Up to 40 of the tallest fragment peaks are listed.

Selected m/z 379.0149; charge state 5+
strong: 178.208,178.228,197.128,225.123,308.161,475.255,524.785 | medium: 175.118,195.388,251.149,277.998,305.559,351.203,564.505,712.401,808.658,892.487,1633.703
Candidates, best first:
* ALHFVFKVGNRFQTAR (confidence 0.90)
Modified residues: none; Elemental formula: C88H135N27O20; Monoisotopic mass: 1890.0377 Da; Error: +0.2 ppm; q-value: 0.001; Species: Homo sapiens; Order taken from the database: A1-K7, V8-G9, N10-F12, Q13-A15
Identified fragments:
175.12: y1
475.26: y4
892.49: y7
524.79: y9++

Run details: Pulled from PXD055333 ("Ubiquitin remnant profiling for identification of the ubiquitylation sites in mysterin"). The specimen is from Homo sapiens. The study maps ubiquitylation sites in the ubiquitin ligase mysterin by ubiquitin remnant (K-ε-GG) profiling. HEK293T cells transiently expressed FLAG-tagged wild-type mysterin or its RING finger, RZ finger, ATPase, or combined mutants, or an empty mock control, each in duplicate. The sample: strain: HEK293T; material: cells; genotype: mysterin RING finger and RZ finger mutant (H4014N/H4509A) overexpression; extract: K-ε-GG ubiquitin remnant peptide enrichment. Digested with trypsin. Mass spectrometer Orbitrap Fusion Lumos, fragmentation HCD.